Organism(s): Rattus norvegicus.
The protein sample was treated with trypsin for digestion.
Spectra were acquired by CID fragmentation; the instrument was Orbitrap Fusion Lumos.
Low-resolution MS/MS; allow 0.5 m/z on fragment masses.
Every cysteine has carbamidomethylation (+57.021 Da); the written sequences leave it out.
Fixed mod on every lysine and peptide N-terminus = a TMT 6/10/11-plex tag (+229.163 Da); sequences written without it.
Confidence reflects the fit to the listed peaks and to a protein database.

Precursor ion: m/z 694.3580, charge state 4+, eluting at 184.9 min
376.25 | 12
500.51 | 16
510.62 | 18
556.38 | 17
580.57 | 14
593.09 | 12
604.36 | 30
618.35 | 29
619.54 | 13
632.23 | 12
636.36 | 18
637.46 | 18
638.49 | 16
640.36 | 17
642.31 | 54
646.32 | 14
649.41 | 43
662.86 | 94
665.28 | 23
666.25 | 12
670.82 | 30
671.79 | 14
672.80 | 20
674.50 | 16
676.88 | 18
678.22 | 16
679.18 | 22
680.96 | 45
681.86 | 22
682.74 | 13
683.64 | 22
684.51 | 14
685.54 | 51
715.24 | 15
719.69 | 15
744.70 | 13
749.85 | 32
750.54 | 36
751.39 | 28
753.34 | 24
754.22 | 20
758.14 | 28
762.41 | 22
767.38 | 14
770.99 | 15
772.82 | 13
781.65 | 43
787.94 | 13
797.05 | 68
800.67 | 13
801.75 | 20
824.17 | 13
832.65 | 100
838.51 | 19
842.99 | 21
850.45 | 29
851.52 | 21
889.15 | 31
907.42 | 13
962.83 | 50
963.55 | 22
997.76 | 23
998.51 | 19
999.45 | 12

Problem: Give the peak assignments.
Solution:
- 632.23: y6+
- 640.36: y12++
- 797.05: y15++
- 832.65: y16++
- 889.15: y17++
- 997.76: y19++
- 618.35: b4+
- 781.65: b5+
- 838.51: b6+
- 753.34: y14++ or a5+
- 619.54: b4+ 13C

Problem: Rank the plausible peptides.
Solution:
  TSSLYGCLASLLSHHSAQELAGSR: 95%

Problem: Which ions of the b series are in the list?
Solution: b4, b5 and b6.